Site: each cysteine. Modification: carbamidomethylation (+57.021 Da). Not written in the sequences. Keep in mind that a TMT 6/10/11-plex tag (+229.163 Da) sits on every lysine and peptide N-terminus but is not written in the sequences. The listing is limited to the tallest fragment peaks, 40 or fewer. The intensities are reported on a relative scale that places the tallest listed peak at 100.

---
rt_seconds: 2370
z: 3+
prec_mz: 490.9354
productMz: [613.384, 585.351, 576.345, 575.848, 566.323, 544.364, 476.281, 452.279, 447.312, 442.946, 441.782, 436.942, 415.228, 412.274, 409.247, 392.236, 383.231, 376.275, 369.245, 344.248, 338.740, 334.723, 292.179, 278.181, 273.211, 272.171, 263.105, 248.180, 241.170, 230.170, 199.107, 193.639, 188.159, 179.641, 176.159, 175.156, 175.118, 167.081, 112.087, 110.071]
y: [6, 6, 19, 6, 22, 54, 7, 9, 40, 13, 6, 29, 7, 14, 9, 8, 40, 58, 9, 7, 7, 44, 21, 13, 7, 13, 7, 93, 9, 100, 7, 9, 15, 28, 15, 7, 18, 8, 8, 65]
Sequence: RM[Oxidation]NLS[Phospho]PAK, very strong, 99%
Mods: oxidation on M2 and phosphorylation on S5 | Molecular formula: C54[13C]8H110N15[15N]2O19PS | Monoisotopic mass: 1469.7831 Da | Share of listed intensity explained: 33% | Backbone bonds with an ion: 4 of 7 | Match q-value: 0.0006 | Neutral mass: 1469.784 Da
Ion assignments: {"cleaved tag": 230.170, "y(1)": 376.275, "y(3)": 544.364, "y(2)": 447.312, "b(1)(2+)": 193.639, "imm. R-NH3": 112.087, "b(5)-H3PO4(2+)": 415.228, "y(4)-H3PO4": 613.384}

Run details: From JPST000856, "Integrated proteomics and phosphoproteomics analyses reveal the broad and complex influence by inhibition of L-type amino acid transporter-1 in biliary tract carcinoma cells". The sample under study is from Homo sapiens. The enzyme used for digestion was trypsin. These spectra were measured on Q Exactive.